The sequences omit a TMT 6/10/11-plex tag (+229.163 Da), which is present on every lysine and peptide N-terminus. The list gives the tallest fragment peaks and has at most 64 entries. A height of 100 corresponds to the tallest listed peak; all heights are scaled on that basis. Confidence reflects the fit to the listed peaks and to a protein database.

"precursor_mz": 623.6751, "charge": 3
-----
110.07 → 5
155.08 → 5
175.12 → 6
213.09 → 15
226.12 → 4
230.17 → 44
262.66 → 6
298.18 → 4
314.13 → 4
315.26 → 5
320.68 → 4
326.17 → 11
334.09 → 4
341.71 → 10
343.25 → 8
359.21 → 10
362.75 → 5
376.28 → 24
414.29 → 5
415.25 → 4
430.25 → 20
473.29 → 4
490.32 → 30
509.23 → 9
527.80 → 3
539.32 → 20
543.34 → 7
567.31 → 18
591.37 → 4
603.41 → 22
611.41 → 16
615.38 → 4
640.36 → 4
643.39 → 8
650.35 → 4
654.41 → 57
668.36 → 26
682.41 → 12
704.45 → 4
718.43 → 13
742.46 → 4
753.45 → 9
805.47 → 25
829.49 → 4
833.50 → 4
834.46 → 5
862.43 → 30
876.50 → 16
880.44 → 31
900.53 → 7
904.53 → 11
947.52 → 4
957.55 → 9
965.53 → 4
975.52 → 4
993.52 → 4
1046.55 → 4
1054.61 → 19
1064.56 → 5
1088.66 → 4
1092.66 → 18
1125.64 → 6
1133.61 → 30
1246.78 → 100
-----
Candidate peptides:
  EAHTPDLASDLNK	near certain
Elemental formula: C75[13C]8H135N19[15N]2O27; Precursor mass error: -0.6 ppm; Explained intensity: 46%; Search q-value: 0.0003; Protein match: Torsin 1A interacting protein 2 (LOC106557472, A0A8C0PQD7); Position in protein: 36-48; Protein's organism: Canis lupus
Fragment ions: 110.07 imm(H), 230.17 whole tag, 314.13 int TPD, 326.17 int PDL, 359.21 b1, 376.28 y1, 430.25 b2, 473.29 y2-NH3, 490.32 y2, 539.32 a3, 567.31 b3, 603.41 y3, 640.36 a4, 650.35 b4-H2O, 668.36 b4, 718.43 y4, 805.47 y5, 862.43 b6-H2O, 876.50 y6, 880.44 b6, 965.53 a7, 975.52 b7-H2O, 993.52 b7, 1046.55 b8-H2O, 1064.56 b8

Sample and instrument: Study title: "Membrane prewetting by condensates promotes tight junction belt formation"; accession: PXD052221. Sampled organism(s): Canis lupus familiaris. Proteins were proteolysed with trypsin. The mass spectrometer was Orbitrap Fusion Lumos.